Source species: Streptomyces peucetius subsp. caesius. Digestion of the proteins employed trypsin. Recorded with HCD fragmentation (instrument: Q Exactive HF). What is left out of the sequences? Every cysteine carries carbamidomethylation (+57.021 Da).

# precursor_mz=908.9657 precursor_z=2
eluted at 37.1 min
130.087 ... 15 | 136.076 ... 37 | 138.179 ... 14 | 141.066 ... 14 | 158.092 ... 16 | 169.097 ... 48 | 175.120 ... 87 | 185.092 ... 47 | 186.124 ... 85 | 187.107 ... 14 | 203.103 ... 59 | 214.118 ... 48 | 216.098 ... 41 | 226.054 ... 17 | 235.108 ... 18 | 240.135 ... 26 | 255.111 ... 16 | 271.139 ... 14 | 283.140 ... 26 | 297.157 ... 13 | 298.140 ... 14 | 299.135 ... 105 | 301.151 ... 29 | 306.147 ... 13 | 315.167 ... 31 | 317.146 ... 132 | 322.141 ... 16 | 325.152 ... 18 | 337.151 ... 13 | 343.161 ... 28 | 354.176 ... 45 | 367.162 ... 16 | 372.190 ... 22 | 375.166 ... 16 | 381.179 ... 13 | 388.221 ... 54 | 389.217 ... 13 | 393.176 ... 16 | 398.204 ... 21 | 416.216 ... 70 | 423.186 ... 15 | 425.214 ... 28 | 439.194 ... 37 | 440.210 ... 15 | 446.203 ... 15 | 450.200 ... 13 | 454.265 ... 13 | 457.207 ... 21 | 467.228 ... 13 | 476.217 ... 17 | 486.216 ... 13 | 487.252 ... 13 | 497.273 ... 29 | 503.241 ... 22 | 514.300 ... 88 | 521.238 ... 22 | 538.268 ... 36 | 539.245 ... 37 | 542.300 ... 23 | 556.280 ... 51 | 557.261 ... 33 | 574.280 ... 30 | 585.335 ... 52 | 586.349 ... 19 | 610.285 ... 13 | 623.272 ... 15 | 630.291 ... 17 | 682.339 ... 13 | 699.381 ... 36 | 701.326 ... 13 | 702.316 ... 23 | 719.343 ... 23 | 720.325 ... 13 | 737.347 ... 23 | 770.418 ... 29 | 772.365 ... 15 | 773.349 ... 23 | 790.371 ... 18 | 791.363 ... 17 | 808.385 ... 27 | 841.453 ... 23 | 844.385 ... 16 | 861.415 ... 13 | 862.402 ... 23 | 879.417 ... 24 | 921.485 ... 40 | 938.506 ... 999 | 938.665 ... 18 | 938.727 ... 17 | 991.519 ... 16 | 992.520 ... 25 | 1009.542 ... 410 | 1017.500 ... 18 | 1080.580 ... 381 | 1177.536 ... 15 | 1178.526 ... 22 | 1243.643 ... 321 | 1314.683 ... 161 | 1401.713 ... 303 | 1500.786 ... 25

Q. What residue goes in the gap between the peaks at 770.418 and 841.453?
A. Difference 71.035, in line with alanine (A) (residue mass 71.037).

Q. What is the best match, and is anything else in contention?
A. TTNVSAYAAPAANAPLER
Estimated confidence: 0.99
Could also be: n/a

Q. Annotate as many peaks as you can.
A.
175.120,y1+
514.300,y4+
585.335,y5+
699.381,y6+
770.418,y7+
841.453,y8+
938.506,y9+
1009.542,y10+
1080.580,y11+
1243.643,y12+
1314.683,y13+
1401.713,y14+
1500.786,y15+
203.103,b2+
317.146,b3+
416.216,b4+
503.241,b5+
574.280,b6+
737.347,b7+
808.385,b8+
879.417,b9+
158.092,y1-NH3+
497.273,y4-NH3+
921.485,y9-NH3+
992.520,y10-NH3+
185.092,b2-H2O+
299.135,b3-H2O+
398.204,b4-H2O+
486.216,b5-NH3+
557.261,b6-NH3+
719.343,b7-H2O+
720.325,b7-NH3+
790.371,b8-H2O+
791.363,b8-NH3+
861.415,b9-H2O+
862.402,b9-NH3+
388.221,a4+
169.097,internal AP
186.124,internal NV-CO
187.107,internal VS
214.118,internal NV
216.098,internal TN
235.108,internal AY
240.135,internal AAP
283.140,internal NAP
297.157,internal TNV-H2O
301.151,internal NVS
306.147,internal AYA
315.167,internal TNV
322.141,internal SAY
354.176,internal PAAN
372.190,internal NVSA
393.176,internal SAYA
425.214,internal PAANA
136.076,immonium Y

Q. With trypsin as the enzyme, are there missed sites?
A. Missed sites: 0.

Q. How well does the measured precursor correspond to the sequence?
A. The calculated m/z equals 908.9630; accordingly, the error equals +2.9 ppm.